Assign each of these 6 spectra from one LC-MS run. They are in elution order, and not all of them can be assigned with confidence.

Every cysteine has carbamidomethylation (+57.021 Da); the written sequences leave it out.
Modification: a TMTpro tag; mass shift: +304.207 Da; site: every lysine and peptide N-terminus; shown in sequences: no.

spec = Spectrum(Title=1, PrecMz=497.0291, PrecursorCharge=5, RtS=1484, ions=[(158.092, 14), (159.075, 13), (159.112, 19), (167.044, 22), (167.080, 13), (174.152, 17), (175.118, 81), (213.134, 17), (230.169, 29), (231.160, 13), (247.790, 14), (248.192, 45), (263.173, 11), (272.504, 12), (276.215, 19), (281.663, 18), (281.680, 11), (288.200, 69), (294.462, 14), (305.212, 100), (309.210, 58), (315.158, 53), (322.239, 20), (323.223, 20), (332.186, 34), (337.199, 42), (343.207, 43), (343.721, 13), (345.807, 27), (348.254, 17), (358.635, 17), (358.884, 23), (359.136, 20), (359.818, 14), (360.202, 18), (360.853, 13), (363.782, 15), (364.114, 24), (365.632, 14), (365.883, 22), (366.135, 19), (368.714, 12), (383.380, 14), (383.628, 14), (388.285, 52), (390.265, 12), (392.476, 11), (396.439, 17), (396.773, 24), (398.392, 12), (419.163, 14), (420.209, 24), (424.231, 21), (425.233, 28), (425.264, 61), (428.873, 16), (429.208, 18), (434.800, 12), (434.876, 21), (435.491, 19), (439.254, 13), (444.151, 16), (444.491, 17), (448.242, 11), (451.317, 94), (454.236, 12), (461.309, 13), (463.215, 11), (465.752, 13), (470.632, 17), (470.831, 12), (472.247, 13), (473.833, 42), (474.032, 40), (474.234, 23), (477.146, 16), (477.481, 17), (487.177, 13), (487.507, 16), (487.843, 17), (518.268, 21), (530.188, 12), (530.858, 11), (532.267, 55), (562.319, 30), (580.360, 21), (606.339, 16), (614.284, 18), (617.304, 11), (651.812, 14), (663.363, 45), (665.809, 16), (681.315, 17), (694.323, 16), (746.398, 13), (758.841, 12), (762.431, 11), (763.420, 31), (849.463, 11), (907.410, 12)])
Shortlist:
#1 REEQTDT(+79.97)SDGESVTHHIR - tentative
#2 REEQTDTS(+79.97)DGESVTHHIR - doubtful
#3 REEQT(+79.97)DTSDGESVTHHIR - doubtful
Explained peaks, taking the likeliest candidate: 158.092 -> y1-NH3, 175.118 -> y1, 213.134 -> y3(2+), 231.160 -> b1(2+), 281.663 -> y4(2+), 288.200 -> y2, 305.212 -> intact tag, 332.186 -> y5(2+), 360.202 -> b3(2+), 424.231 -> b4(2+), 425.233 -> y7(2+), 425.264 -> y3, 461.309 -> b1, 465.752 -> b5-H2O(2+), 518.268 -> y9(2+), 532.267 -> b6(2+), 562.319 -> y4, 617.304 -> b8-H3PO4(2+), 663.363 -> y5, 762.431 -> y6, 849.463 -> y7

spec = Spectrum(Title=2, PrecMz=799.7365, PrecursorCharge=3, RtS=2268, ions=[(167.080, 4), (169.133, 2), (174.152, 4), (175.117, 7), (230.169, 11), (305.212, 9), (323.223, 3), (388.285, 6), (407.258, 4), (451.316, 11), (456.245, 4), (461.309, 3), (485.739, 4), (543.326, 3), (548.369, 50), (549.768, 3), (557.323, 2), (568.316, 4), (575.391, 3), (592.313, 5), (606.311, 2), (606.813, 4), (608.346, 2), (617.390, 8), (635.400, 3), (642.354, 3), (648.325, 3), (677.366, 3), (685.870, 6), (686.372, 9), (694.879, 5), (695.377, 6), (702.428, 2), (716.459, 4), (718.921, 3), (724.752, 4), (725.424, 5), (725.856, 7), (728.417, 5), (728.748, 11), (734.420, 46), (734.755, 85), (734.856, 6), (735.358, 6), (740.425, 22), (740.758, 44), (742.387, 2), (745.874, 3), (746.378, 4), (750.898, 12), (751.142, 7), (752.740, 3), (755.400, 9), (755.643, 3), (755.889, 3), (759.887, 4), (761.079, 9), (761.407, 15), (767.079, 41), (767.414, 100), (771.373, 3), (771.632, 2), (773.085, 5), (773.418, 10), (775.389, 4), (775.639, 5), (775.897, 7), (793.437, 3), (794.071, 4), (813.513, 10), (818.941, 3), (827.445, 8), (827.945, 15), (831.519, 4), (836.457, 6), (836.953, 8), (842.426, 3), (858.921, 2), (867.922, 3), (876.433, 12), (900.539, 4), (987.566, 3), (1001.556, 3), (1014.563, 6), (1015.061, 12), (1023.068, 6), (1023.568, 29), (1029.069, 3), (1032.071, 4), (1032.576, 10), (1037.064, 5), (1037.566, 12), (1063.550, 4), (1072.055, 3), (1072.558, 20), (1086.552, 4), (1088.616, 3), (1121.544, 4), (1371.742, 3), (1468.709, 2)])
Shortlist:
#1 RRS(+79.97)GEQITSS(+79.97)PVSPK - tentative
#2 RRS(+79.97)GEQITSSPVS(+79.97)PK - doubtful
#3 RRS(+79.97)GEQITS(+79.97)SPVSPK - doubtful
Explained peaks, taking the likeliest candidate: 305.212 -> intact tag, 407.258 -> y5-H2O(2+), 451.316 -> y1, 461.309 -> b1, 485.739 -> b5(2+), 548.369 -> y2, 549.768 -> b6(2+), 557.323 -> b7-H3PO4(2+), 606.311 -> b7(2+), 617.390 -> y3-H2O, 635.400 -> y3, 648.325 -> b8-NH3(2+), 716.459 -> y4-H2O, 734.856 -> b10-H3PO4(2+), 735.358 -> b10-H3PO4(2+) isotope, 767.079 -> prec-H3PO4(3+), 767.414 -> prec-H3PO4(3+) isotope, 813.513 -> y5-H2O, 831.519 -> y5, 876.433 -> b13-H3PO4(2+), 900.539 -> y6-H3PO4, 987.566 -> y7-H3PO4, 1088.616 -> y8-H3PO4, 1468.709 -> b10-H3PO4

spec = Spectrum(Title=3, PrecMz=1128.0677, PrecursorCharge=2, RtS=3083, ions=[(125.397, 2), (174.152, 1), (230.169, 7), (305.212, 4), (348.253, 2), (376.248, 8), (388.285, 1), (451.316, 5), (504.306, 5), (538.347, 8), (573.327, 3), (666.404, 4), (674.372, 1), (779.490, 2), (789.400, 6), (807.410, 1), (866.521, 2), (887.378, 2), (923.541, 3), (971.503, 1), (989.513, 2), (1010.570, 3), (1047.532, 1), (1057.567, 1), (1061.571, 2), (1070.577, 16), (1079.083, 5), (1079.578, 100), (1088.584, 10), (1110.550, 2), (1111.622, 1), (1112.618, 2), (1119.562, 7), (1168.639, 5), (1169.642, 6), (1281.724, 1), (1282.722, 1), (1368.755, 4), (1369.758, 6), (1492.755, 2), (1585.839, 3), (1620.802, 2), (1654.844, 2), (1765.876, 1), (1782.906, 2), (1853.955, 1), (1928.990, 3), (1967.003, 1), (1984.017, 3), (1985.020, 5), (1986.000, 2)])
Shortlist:
#1 AQS(+79.97)TDSLGTSGSLQSK - fairly confident
#2 AQST(+79.97)DSLGTSGSLQSK - doubtful
Explained peaks, taking the likeliest candidate: 305.212 -> intact tag, 348.253 -> a1, 376.248 -> b1, 451.316 -> y1, 504.306 -> b2, 538.347 -> y2, 573.327 -> b3-H3PO4, 666.404 -> y3, 674.372 -> b4-H3PO4, 779.490 -> y4, 789.400 -> b5-H3PO4, 866.521 -> y5, 887.378 -> b5, 923.541 -> y6, 989.513 -> b7-H3PO4, 1010.570 -> y7, 1079.083 -> prec-H3PO4(2+), 1111.622 -> y8, 1119.562 -> prec-NH3(2+), 1168.639 -> y9, 1169.642 -> y9 isotope, 1281.724 -> y10, 1282.722 -> y10 isotope, 1368.755 -> y11

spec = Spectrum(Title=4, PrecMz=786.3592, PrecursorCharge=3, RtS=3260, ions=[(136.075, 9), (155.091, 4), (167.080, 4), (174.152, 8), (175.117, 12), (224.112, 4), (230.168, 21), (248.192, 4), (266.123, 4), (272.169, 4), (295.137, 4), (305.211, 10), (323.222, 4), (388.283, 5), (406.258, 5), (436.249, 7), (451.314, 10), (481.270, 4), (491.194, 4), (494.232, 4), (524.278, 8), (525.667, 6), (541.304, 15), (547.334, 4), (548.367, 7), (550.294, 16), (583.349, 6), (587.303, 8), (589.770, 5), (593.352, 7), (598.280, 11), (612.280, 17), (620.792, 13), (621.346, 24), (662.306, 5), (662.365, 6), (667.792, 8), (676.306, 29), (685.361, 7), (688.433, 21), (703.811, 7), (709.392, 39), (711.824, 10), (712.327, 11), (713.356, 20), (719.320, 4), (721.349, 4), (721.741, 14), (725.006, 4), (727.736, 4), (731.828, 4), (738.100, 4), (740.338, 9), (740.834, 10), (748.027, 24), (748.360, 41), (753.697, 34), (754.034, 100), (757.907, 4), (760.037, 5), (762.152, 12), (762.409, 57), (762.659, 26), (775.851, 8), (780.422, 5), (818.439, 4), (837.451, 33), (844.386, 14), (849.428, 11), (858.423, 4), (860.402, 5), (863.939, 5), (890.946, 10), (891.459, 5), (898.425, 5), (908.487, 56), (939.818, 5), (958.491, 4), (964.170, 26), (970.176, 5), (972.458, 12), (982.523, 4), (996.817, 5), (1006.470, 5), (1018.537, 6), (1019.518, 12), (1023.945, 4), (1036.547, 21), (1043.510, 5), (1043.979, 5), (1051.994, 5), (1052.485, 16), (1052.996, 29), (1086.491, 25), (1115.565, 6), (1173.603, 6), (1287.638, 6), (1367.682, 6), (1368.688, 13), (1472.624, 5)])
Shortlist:
#1 MNYMQNHQAGAPAPS(+79.97)LSR - tentative
#2 MNYMQNHQAGAPAPSLS(+79.97)R - tentative
Explained peaks, taking the likeliest candidate: 136.075 -> imm. Y, 175.117 -> y1, 305.211 -> intact tag, 436.249 -> b1, 541.304 -> y5-H3PO4, 550.294 -> b2, 587.303 -> y12-H3PO4(2+), 612.280 -> b7(2+), 667.792 -> b8-NH3(2+), 676.306 -> b8(2+), 685.361 -> a3, 709.392 -> y7-H3PO4, 711.824 -> b9(2+), 712.327 -> b9(2+) isotope, 713.356 -> b3, 731.828 -> b10-NH3(2+), 740.338 -> b10(2+), 740.834 -> b10(2+) isotope, 753.697 -> prec-H3PO4(3+), 775.851 -> b11(2+), 780.422 -> y8-H3PO4, 837.451 -> y9-H3PO4, 844.386 -> b4, 860.402 -> y8-H2O, 908.487 -> y10-H3PO4, 972.458 -> b5, 1006.470 -> y10, 1036.547 -> y11-H3PO4, 1086.491 -> b6, 1173.603 -> y12-H3PO4, 1287.638 -> y13-H3PO4

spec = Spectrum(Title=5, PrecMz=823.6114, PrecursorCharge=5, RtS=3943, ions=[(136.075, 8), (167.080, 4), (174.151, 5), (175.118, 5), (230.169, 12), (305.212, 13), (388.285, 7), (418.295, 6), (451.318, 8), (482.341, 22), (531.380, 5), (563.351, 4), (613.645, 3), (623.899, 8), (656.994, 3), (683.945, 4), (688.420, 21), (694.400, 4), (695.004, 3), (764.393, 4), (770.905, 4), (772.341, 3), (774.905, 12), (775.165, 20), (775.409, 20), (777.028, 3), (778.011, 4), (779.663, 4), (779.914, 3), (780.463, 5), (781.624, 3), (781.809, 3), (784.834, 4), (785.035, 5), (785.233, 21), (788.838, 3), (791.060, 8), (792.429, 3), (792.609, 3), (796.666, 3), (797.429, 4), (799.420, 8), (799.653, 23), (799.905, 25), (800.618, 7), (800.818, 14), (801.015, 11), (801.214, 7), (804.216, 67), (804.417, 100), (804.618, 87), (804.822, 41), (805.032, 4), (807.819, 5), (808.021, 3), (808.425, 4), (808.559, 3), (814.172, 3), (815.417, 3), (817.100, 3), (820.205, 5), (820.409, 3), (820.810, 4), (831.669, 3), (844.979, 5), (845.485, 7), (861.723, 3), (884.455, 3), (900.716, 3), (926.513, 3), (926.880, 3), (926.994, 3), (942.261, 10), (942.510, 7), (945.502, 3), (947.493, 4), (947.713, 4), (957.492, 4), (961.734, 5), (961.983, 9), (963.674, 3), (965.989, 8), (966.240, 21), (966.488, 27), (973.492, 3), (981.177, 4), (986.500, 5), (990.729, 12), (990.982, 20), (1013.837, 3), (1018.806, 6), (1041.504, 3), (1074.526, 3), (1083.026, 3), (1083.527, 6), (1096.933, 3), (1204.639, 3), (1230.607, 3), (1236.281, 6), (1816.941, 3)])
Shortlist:
#1 LLKPGEEPSEY(+79.97)TDEEDTKDHNKQD - tentative
#2 LLKPGEEPSEYT(+79.97)DEEDTKDHNKQD - tentative
Explained peaks, taking the likeliest candidate: 136.075 -> imm. Y, 305.212 -> intact tag, 418.295 -> b1, 482.341 -> b3(2+), 531.380 -> b2, 623.899 -> b6(2+), 688.420 -> b7(2+), 694.400 -> y3, 780.463 -> b9(2+), 797.429 -> y8(2+), 820.205 -> prec-NH3(5+), 820.409 -> prec-NH3(5+) isotope, 844.979 -> b10(2+), 845.485 -> b10(2+) isotope, 945.502 -> y5, 957.492 -> b11-H2O(2+), 963.674 -> b3, 966.488 -> b11(2+), 1041.504 -> y12(2+), 1074.526 -> b13(2+), 1083.026 -> y13-H2O(2+), 1083.527 -> y13-NH3(2+)

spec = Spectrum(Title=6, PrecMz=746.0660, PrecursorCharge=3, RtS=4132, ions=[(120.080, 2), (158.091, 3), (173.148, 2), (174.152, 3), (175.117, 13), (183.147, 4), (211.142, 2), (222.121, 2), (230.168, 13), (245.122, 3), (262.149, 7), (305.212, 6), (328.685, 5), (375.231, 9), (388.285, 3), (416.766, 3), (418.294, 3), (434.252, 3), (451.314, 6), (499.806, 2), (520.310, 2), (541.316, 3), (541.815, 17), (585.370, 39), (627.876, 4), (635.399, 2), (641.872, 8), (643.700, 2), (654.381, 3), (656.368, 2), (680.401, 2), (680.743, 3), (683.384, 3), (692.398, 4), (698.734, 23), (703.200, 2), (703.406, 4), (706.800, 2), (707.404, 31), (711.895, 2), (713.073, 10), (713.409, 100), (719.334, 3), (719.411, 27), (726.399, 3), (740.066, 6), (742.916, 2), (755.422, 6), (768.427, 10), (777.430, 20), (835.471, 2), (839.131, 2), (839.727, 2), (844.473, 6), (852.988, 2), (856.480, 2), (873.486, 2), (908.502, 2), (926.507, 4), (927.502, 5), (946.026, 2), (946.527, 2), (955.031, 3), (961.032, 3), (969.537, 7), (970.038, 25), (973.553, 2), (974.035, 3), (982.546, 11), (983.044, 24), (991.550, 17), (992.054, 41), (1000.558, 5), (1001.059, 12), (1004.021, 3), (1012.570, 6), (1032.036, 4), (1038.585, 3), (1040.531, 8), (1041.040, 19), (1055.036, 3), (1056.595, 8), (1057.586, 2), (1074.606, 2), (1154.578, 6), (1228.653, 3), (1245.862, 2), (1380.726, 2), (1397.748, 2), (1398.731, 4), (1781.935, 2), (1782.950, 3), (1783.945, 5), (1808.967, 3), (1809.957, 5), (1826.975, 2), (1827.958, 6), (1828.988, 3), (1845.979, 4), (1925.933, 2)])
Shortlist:
#1 EKTDSLTTS(+79.97)PILSR - confident
Explained peaks: 158.091 -> y1-NH3, 175.117 -> y1, 245.122 -> y2-NH3, 262.149 -> y2, 305.212 -> intact tag, 375.231 -> y3, 434.252 -> b1, 541.815 -> b4(2+), 585.370 -> y5, 641.872 -> b6(2+), 654.381 -> y6-H3PO4, 683.384 -> b7-H2O(2+), 692.398 -> b7(2+), 713.409 -> prec-H3PO4(3+), 740.066 -> prec-H2O(3+), 742.916 -> b8(2+), 777.430 -> b9-H3PO4(2+), 852.988 -> y13-H3PO4(2+), 856.480 -> y8-H3PO4, 982.546 -> b13-H3PO4(2+), 983.044 -> b13-H3PO4(2+) isotope, 1056.595 -> y10-H3PO4, 1154.578 -> y10

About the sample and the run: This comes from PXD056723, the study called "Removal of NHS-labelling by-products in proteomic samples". Organisms in this study: Homo sapiens and Bos taurus. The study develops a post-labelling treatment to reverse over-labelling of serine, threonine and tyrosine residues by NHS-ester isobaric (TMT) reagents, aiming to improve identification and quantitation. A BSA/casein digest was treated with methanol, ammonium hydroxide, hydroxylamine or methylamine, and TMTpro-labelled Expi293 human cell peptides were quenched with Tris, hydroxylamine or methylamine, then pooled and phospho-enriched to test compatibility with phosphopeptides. Experimental condition: strain: Expi293; material: cell line tryptic peptides; treatment: pooled quench conditions; extract: phosphopeptide enriched (Zr IMAC); pooled channels: Tris, hydroxylamine, methylamine quench. The protein sample was treated with trypsin for digestion. Mass spectrometer Orbitrap Ascend, fragmentation HCD.